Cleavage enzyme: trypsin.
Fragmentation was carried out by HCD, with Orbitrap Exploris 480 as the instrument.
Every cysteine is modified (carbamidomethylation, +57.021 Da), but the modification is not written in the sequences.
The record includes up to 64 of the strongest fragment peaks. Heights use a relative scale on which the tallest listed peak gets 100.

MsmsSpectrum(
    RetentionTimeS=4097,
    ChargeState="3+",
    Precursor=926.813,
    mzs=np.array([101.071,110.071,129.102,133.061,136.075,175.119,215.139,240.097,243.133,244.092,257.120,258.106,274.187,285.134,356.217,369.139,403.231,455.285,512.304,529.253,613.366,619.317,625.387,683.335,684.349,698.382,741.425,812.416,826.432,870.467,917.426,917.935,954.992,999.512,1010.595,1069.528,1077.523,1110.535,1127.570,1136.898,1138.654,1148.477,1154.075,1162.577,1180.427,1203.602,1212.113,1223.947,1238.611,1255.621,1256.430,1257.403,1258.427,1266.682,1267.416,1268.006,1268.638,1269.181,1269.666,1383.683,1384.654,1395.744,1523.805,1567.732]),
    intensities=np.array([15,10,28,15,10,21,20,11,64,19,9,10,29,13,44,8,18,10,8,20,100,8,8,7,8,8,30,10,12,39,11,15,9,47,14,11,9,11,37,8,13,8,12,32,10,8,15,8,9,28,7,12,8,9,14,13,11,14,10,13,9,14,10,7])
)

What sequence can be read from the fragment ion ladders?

A neutral mass of 2777.417 Da follows from the precursor at m/z 926.813 with charge 3+.

y ladder from the C-terminus, baseline water + proton = 19.018:
y1 175.119: +156.101 = R
y2 274.187: +99.068 = V
y3 403.231: +129.044 = E
y5 613.366: +210.135 = a mass that would fit L/I + P
y6 741.425: +128.059 = Q
y7 870.467: +129.042 = E
y8 999.512: +129.045 = E
y9 1127.570: +128.058 = Q
y10 1255.621: +128.051 = Q
y11 1383.683: +128.062 = Q
Mass difference, last y ion to MH+: 1394.74 = unidentified residues

Stepping through the b ions from the N-terminus, beginning from a proton (1.007):
b2 243.133: +242.126 = a mass that would fit E + L/I, or K + N
b3 356.217: +113.084 = L/I
b4 455.285: +99.068 = V
b5 512.304: +57.019 = G
b6 625.387: +113.083 = L/I
b 1010.595: +385.208 = unidentified residues
b 1138.654: +128.059 = Q
b 1395.744: +257.090 = a mass that would fit C(+57.02) + P, or E + Q
b 1523.805: +128.061 = Q

The steps fix {242.126}LVGL{385.208}Q{257.090}QQQEEQ{210.135}EVR, where a mass stands for residues that they leave open. L is written for L/I.

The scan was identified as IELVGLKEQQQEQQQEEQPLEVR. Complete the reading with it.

242.126: IE, 242.127 by calculation
385.208: KEQ, 385.196 by calculation
257.090: QE, 257.101 by calculation
210.135: PL, 210.137 by calculation
Calculated mass 2777.420 Da; observed 2777.417 Da.

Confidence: firm, 99%
Annotation:
immonium Q	101.071
y1	175.119
a2	215.139
int. EQ-H2O	240.097
b2	243.133
int. EQ	258.106
y2	274.187
b3	356.217
y3	403.231
b4	455.285
b5	512.304
y5	613.366
y10-H2O^2+	619.317
b6	625.387
y11-H2O^2+	683.335
b12^2+	698.382
y6	741.425
b14^2+	826.432
y7	870.467
b16^2+	954.992
y8	999.512
b9	1010.595
y17^2+	1077.523
y9-NH3	1110.535
y9	1127.570
b10	1138.654
y19-NH3^2+	1154.075
y19^2+	1162.577
y20-NH3^2+	1203.602
y20^2+	1212.113
y10-NH3	1238.611
y10	1255.621
y21^2+	1268.638
y11	1383.683
b12	1395.744
b13	1523.805